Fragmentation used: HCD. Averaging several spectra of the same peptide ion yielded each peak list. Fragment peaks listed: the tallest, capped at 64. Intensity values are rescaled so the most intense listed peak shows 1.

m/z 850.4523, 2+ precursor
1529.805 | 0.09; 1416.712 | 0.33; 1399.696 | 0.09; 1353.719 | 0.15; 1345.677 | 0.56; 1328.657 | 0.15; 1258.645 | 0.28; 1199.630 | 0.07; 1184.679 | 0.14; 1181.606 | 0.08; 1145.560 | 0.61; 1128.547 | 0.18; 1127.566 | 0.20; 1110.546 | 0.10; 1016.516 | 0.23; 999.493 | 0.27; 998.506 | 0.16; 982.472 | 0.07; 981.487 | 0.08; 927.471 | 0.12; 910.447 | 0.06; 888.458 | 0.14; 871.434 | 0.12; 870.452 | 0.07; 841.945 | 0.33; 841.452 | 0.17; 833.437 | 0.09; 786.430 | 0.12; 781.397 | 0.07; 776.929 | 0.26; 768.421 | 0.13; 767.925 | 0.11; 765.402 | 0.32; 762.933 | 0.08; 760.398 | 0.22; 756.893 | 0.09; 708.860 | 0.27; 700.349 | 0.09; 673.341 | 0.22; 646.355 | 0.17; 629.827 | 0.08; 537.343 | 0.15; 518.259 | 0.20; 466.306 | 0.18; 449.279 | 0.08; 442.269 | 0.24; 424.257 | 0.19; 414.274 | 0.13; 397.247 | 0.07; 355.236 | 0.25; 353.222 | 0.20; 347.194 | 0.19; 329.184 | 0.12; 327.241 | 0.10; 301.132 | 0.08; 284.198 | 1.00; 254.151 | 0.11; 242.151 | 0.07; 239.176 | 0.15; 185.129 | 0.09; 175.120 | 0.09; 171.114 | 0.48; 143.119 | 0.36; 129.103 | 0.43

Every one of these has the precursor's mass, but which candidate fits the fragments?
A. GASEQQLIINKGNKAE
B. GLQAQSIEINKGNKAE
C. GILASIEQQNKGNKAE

Option C: GILASIEQQNKGNKAE.

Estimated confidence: near certain
Annotated peaks: 143.119 -> a2, 171.114 -> b2, 185.129 -> int. LA, 284.198 -> b3, 327.241 -> a4, 329.184 -> y3-H2O, 347.194 -> y3, 355.236 -> b4, 414.274 -> a5, 424.257 -> b5-H2O, 442.269 -> b5, 518.259 -> y5, 537.343 -> b6-H2O, 629.827 -> y11 2+, 646.355 -> y6, 673.341 -> y12 2+, 700.349 -> y13-NH3 2+, 708.860 -> y13 2+, 756.893 -> y14-NH3 2+, 760.398 -> y7, 765.402 -> y14 2+, 767.925 -> b15-H2O 2+, 768.421 -> b15-NH3 2+, 776.929 -> b15 2+, 841.452 -> prec-H2O 2+, 841.945 -> prec-NH3 2+, 870.452 -> y8-H2O, 871.434 -> y8-NH3, 888.458 -> y8, 998.506 -> y9-H2O, 999.493 -> y9-NH3, 1016.516 -> y9, 1145.560 -> y10, 1258.645 -> y11, 1328.657 -> y12-NH3, 1345.677 -> y12, 1353.719 -> b13, 1399.696 -> y13-NH3, 1416.712 -> y13, 1529.805 -> y14